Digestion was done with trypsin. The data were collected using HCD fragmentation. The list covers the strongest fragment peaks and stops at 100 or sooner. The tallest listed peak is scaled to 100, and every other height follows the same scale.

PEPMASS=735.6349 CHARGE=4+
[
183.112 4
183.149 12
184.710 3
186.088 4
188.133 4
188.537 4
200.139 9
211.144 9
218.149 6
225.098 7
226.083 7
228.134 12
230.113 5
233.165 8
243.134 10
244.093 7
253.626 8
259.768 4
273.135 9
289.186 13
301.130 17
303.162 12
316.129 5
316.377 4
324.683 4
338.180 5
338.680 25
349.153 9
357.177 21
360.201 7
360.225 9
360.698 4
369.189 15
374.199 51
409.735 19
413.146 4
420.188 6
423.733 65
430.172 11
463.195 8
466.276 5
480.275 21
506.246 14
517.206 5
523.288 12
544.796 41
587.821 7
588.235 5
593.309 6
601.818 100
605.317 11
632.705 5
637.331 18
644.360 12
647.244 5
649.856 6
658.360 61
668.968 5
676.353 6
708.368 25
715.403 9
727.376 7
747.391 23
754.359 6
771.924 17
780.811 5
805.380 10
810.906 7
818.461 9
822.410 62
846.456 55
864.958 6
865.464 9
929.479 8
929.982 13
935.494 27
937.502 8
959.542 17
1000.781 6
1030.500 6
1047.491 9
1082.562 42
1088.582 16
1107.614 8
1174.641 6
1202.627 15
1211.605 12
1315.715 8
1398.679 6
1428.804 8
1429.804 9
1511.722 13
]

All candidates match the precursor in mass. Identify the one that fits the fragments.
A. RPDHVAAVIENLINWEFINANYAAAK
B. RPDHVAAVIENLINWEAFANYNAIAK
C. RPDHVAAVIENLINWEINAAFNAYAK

A.

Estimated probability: 99%
What each peak is: int NA = 186.088, y2-H2O = 200.139, y2 = 218.149, int EN-H2O = 226.083, int NL = 228.134, int IE = 243.134, int EN = 244.093, b4²⁺ = 253.626, int NW-CO = 273.135, y3 = 289.186, int NW = 301.130, b5²⁺ = 303.162, int WE = 316.129, b6²⁺ = 338.680, int ANY = 349.153, int IEN = 357.177, y4 = 360.225, b3 = 369.189, b7²⁺ = 374.199, int ANYA = 420.188, b8²⁺ = 423.733, int NWE = 430.172, int WEF = 463.195, b9²⁺ = 480.275, b4 = 506.246, y5 = 523.288, b10²⁺ = 544.796, b11-NH3²⁺ = 593.309, b11²⁺ = 601.818, b5 = 605.317, y6 = 637.331, b12²⁺ = 658.360, b6 = 676.353, y7 = 708.368, b7 = 747.391, b14²⁺ = 771.924, y8-NH3 = 805.380, a8 = 818.461, y8 = 822.410, b8 = 846.456, b15²⁺ = 864.958, b15²⁺ isotope = 865.464, b16²⁺ = 929.479, b16²⁺ isotope = 929.982, y9 = 935.494, b9 = 959.542, y10 = 1082.562, b10 = 1088.582, b11 = 1202.627, y11 = 1211.605, b12 = 1315.715, b13 = 1428.804, b13 isotope = 1429.804, y13 = 1511.722